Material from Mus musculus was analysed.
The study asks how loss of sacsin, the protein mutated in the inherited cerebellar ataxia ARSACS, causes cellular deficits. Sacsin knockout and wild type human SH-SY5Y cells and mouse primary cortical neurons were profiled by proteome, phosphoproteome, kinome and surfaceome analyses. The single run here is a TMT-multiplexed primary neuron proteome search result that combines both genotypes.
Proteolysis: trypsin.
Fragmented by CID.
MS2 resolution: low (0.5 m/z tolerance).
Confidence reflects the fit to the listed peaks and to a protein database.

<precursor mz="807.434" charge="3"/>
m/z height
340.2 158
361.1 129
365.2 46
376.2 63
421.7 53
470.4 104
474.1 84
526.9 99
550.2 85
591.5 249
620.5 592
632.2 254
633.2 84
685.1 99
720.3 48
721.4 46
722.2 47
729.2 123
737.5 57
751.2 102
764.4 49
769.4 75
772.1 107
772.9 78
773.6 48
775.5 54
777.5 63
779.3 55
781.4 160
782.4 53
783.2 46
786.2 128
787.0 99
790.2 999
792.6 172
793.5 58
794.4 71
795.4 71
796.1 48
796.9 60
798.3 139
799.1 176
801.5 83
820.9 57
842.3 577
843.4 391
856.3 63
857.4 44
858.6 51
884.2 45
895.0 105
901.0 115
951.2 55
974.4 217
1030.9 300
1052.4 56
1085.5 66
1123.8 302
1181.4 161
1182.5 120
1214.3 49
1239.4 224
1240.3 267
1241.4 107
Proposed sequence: [TMT6plex]-SPAFPLPLEPYTQEFLWR, 0.90
Mods: a TMT 6/10/11-plex tag on the N-terminus
Elemental formula: C115[13C]4H171N24[15N]O29
Matched intensity: 59%
Bond coverage: 9 of 17
Protein match: General transcription factor 3C polypeptide 1 (Gtf3c1, Q8K284)
Residues: 32-49
Residues whose order the peaks leave open: S1-F4, P7-L8, P10-T12, Q13-F15
Identified fragments: 790.2 is y12++; 620.5 is y9++; 842.3 is b6; 843.4 is b6 13C; 1123.8 is b17++; 1030.9 is b16++; 632.2 is b4; 591.5 is b9++; 1239.4 is y9; 974.4 is b15++; 1181.4 is b9; 361.1 is y2; 729.2 is b5; 1182.5 is b9 13C; 772.1 is b12++; 895.0 is y14++; 685.1 is y10++; 633.2 is b4 13C; 474.1 is y3; 801.5 is p-H2O+++